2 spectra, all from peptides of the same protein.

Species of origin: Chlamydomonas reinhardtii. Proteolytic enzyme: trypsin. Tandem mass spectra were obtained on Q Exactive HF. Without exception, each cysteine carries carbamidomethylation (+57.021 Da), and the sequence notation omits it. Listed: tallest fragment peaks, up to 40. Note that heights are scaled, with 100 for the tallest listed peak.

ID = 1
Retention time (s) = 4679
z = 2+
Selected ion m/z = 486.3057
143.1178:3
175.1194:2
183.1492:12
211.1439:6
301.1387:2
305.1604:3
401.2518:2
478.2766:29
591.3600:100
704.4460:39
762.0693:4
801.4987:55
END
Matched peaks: y5 = 591.3600; y7 = 801.4987; y6 = 704.4460; y4 = 478.2766; int. LP-CO = 183.1492; int. LP = 211.1439; a2 = 143.1178; y2-NH3 = 305.1604; y1 = 175.1194; y7 2+ = 401.2518
First choice: GLPILGVFR [0.99]

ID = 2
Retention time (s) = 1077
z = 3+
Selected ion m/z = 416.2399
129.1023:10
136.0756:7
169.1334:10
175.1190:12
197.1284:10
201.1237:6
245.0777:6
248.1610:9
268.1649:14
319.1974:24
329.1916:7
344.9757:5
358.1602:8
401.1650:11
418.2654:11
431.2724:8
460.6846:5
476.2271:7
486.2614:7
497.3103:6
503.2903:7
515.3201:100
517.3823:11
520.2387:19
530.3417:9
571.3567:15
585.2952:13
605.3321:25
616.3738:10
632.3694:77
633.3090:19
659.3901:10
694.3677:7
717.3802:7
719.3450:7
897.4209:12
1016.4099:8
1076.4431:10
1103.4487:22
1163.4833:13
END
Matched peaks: y5 = 515.3201; y3 = 319.1974; b4 = 520.2387; int. PVA = 268.1649; y4 = 418.2654; y1-H2O = 129.1023; y2 = 248.1610; int. DEI = 358.1602; y4-NH3 2+ = 201.1237; y5-H2O = 497.3103
First choice: FKDEIVPVATK [0.99]

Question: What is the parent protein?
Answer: acetyl-CoA C-acyltransferase (CHLRE_17g723650v5, A8J6J6).

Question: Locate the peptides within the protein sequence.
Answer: FKDEIVPVATK (231-241), GLPILGVFR (310-318).

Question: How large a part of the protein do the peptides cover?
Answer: Covered: 20 of 461 residues = 4%.